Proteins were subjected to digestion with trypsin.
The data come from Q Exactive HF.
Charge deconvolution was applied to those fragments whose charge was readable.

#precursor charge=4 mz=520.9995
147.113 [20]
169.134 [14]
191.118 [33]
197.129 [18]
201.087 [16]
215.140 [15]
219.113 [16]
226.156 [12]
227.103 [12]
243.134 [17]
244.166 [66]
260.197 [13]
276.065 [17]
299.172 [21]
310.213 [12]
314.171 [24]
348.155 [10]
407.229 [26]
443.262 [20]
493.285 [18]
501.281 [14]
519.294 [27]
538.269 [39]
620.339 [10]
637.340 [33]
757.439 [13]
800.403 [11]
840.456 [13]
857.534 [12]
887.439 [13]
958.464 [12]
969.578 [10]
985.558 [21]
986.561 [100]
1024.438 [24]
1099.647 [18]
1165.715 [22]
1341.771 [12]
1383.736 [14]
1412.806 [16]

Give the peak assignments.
{"244.166": "y(2)", "538.269": "y(4)", "637.340": "y(5)", "519.294": "b(5)", "407.229": "y(3)", "1024.438": "b(9)", "147.113": "y(1)", "501.281": "b(5)-18", "887.439": "y(7)", "958.464": "y(8)", "226.156": "y(2)-18", "800.403": "y(6)", "620.339": "b(6)"}

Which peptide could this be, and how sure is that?
KFGSVTEC(cam)DVASYVMYPK - high

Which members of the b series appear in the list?
b5, b6 and b9.